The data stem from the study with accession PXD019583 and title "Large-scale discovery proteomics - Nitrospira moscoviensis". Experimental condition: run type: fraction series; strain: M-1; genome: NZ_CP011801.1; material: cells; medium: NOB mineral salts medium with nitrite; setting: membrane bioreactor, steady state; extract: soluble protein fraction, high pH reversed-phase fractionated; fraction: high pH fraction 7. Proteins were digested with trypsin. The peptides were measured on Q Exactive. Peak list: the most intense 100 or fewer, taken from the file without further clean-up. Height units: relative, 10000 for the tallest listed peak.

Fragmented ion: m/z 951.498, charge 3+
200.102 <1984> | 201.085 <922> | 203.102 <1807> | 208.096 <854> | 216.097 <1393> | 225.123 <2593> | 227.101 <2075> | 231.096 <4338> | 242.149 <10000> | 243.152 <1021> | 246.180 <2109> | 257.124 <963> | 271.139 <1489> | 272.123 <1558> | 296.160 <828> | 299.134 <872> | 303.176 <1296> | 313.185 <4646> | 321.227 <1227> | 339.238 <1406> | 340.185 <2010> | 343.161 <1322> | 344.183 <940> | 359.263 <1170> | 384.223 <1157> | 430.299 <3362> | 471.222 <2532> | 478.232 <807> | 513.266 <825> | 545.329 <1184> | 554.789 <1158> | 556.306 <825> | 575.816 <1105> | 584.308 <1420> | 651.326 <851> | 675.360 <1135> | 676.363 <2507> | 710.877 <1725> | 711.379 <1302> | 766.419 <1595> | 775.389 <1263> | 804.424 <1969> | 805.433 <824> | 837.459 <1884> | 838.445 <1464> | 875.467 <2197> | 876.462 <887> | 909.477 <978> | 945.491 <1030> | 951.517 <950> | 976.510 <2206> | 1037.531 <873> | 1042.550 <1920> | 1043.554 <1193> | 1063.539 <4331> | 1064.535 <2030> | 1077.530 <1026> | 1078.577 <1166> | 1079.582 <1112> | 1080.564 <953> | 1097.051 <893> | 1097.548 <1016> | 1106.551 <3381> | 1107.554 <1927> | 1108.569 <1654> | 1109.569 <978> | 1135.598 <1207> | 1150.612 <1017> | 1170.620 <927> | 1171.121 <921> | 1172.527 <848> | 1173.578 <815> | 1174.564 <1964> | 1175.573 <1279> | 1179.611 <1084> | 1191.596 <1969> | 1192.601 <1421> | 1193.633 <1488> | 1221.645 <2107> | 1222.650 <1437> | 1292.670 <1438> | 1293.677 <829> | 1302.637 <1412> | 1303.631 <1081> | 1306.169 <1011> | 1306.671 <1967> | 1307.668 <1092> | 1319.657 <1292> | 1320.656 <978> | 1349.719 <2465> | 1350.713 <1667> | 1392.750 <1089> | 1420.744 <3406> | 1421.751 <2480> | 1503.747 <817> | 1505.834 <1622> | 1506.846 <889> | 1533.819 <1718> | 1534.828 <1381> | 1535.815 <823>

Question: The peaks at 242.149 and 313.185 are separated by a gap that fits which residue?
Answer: Delta = 71.036; match: alanine (A) (residue mass 71.037).

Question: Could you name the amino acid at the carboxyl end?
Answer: Lysine, K.

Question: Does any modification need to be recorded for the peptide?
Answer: Nope.

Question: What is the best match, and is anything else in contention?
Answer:
1. LQAAEAPLREAAQALQQSTAQMDALVK, 0.99

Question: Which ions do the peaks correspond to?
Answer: 200.102 internal QA, 201.085 internal AE, 216.097 internal QS, 225.123 b2-NH3, 242.149 b2, 243.152 b2 isotope, 246.180 y2, 257.124 internal QQ, 271.139 internal QAA, 272.123 internal AAE, 296.160 b3-NH3, 313.185 b3, 343.161 internal AAEA, 359.263 y3, 384.223 b4, 430.299 y4, 513.266 b5, 545.329 y5, 556.306 a6, 575.816 b11 2+, 584.308 b6, 651.326 y12-H2O 2+, 675.360 b13 2+, 676.363 y6, 710.877 b14 2+, 711.379 b14 2+ isotope, 804.424 y7, 805.433 y7 isotope, 875.467 y8, 945.491 parent-H2O 3+, 976.510 y9, 1063.539 y10, 1064.535 y10 isotope, 1080.564 b21-NH3 2+, 1150.612 b11, 1170.620 y22 2+, 1171.121 y22 2+ isotope, 1173.578 y11-H2O, 1174.564 y11-NH3, 1175.573 y11-NH3 isotope, 1191.596 y11, 1192.601 y11 isotope, 1221.645 b12, 1222.650 b12 isotope, 1302.637 y12-NH3, 1303.631 y12-NH3 isotope, 1306.169 y25 2+, 1306.671 y25 2+ isotope, 1319.657 y12, 1320.656 y12 isotope, 1349.719 b13, 1350.713 b13 isotope, 1392.750 a14, 1420.744 b14, 1421.751 b14 isotope, 1505.834 a15, 1506.846 a15 isotope, 1533.819 b15, 1534.828 b15 isotope